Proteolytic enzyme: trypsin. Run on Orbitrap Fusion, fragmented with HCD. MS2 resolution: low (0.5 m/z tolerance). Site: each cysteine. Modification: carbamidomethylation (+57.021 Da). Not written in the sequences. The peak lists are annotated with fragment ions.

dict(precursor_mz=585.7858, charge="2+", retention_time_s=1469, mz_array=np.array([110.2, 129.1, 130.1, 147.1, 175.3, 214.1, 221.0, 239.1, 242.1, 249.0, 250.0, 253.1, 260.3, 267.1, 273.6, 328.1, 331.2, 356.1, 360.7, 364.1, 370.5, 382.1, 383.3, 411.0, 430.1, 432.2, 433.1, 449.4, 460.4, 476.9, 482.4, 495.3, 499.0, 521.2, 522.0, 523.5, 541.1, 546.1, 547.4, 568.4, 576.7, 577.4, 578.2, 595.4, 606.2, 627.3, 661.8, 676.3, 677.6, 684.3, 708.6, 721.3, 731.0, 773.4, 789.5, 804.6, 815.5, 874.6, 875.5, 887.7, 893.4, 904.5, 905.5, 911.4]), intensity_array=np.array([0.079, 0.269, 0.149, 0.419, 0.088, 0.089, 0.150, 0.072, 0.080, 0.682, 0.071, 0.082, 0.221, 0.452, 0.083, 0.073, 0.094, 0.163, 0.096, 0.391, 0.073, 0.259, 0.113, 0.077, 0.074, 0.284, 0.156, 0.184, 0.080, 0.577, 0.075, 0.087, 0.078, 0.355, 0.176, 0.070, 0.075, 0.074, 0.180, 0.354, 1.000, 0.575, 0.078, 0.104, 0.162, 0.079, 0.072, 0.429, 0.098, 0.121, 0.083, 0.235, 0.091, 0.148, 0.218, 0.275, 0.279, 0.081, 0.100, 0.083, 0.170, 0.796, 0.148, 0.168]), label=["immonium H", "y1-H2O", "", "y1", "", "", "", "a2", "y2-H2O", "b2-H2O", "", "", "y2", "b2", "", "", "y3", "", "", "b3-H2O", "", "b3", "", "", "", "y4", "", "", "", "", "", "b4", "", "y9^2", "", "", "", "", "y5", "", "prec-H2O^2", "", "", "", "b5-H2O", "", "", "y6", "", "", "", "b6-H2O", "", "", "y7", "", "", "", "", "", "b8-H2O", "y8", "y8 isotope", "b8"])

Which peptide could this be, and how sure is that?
{"EHDIEDTALK": "firm"}